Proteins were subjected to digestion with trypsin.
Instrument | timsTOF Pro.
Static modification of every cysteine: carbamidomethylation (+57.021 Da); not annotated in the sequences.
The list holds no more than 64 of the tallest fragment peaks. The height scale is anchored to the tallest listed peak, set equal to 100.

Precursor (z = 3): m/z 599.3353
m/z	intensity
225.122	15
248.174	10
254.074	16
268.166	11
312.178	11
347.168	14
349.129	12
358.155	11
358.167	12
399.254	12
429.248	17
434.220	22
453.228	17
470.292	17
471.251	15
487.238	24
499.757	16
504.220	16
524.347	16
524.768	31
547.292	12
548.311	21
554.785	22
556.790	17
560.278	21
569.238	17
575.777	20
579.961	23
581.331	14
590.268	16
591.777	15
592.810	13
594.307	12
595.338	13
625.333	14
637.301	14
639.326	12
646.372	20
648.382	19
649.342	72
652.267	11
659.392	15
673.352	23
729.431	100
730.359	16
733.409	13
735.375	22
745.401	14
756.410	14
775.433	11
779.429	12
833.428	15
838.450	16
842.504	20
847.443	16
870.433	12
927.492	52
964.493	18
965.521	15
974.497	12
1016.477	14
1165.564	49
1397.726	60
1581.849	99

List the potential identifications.
LTALTLANAGHSVIAGMR (very strong)

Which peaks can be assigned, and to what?
b3-H2O (268.17); b4 (399.25); y4 (434.22); y10^2 (499.76); y5 (547.29); y11^2 (556.79); y6 (646.37); y7 (733.41); y17-NH3^2 (833.43); y9 (927.49); y14 (1397.73); y16 (1581.85)

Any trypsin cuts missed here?
The peptide contains none.

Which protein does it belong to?
NADP-dependent 3-hydroxy acid dehydrogenase YdfG (SAMN05444388_104394, A0A1M5N215), residues 17 to 34.

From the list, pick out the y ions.
y4, y5, y6, y7, y9, y10, y11, y14 and y16.

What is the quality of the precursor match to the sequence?
The calculated m/z is 599.3331, so the error is +3.7 ppm.